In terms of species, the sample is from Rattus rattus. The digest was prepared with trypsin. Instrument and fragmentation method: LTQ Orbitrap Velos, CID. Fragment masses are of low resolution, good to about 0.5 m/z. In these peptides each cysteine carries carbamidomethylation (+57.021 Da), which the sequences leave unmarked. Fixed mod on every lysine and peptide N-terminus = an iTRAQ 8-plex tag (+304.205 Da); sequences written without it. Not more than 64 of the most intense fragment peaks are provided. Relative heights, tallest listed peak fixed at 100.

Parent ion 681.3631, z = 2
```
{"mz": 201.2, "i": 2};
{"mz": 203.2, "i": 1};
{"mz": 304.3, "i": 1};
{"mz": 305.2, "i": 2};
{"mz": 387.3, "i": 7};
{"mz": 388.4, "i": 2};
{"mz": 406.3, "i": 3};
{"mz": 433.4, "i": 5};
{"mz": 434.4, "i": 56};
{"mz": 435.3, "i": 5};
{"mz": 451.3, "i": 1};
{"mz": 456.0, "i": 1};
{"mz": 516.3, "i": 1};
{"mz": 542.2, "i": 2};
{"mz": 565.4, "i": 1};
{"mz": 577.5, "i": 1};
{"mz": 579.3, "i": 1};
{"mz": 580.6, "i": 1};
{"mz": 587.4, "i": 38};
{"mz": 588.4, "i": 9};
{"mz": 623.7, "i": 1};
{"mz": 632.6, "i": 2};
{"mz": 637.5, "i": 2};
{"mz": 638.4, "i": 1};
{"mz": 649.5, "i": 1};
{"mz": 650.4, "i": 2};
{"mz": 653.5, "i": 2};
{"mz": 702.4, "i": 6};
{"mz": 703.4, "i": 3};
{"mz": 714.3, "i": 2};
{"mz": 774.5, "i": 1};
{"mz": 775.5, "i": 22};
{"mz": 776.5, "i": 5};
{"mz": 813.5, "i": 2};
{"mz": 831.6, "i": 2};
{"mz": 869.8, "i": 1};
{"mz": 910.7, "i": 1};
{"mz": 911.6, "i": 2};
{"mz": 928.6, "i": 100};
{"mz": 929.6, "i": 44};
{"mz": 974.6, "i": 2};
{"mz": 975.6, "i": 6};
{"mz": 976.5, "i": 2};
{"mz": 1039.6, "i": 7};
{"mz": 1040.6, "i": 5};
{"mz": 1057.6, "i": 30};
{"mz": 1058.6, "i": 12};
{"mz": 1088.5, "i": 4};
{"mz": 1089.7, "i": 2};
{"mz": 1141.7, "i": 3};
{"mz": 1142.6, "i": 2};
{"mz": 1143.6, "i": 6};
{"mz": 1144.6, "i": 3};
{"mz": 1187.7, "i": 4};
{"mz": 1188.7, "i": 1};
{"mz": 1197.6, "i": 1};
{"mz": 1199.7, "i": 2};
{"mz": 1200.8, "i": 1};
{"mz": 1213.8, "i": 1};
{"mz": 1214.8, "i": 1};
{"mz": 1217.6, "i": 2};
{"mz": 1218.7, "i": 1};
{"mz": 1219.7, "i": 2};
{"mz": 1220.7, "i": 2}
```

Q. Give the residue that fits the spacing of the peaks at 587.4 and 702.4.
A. gap=115.0; residue=aspartate (D); residue mass=115.0

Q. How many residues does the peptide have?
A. A total of 9 residues.

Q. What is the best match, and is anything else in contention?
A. EPEDAELVR (0.99)

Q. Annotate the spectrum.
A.
ion	m/z
y3	387.3
y3 13C	388.4
a1	406.3
b1	434.4
b1 13C	435.3
y5	587.4
y5 13C	588.4
y6	702.4
y6 13C	703.4
b4	775.5
b4 13C	776.5
y8-NH3	911.6
y8	928.6
y8 13C	929.6
b6	975.6
b6 13C	976.5
b7	1088.5
b7 13C	1089.7
b8	1187.7
b8 13C	1188.7